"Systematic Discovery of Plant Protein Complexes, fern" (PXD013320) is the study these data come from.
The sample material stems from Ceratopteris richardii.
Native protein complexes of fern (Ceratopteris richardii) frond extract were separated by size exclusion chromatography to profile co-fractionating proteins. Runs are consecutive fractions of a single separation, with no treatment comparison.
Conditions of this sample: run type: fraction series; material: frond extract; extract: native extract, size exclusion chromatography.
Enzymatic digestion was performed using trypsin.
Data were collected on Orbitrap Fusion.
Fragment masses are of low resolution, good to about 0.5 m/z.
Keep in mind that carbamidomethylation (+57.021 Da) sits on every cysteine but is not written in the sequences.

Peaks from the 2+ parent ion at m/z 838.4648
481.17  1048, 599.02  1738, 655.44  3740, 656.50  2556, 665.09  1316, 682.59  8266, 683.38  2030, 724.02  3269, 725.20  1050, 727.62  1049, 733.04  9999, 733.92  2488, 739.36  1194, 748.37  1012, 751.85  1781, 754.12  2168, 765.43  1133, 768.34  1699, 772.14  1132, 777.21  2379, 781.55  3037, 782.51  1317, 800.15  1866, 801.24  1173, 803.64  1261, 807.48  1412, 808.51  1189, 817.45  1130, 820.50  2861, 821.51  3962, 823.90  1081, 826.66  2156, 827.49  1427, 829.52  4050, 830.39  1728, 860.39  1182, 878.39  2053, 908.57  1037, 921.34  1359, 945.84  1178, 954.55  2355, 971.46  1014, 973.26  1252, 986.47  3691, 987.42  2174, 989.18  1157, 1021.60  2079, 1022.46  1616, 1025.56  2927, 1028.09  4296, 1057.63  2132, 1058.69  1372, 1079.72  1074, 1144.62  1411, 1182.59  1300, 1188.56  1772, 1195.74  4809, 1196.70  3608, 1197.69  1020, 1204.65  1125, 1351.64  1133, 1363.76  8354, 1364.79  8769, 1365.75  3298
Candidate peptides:
  NPTPAPMQALPLLQGK	probable
Mods: none
Precursor mass error: +1.4 ppm
Bonds covered: 6 of 15
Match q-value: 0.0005
Source protein: Plastid lipid-associated protein/fibrillin conserved domain-containing protein (KP509_17G059600, A0A8T2SWK8)
Species: Ceratopteris richardii
Order not shown by the fragments: P4-A5, P6-A9, P11-K16
Interpreted peaks:
655.44: y6
768.34: y7 +L
1195.74: y11
1363.76: y13 +PA
682.59: y13^2
733.04: y14^2 +T
781.55: y15^2 +P
481.17: b5
908.57: b9
1021.60: b10 +L
829.52: precursor-H2O^2
1022.46: b10 13C
1196.70: y11 13C
1364.79: y13 13C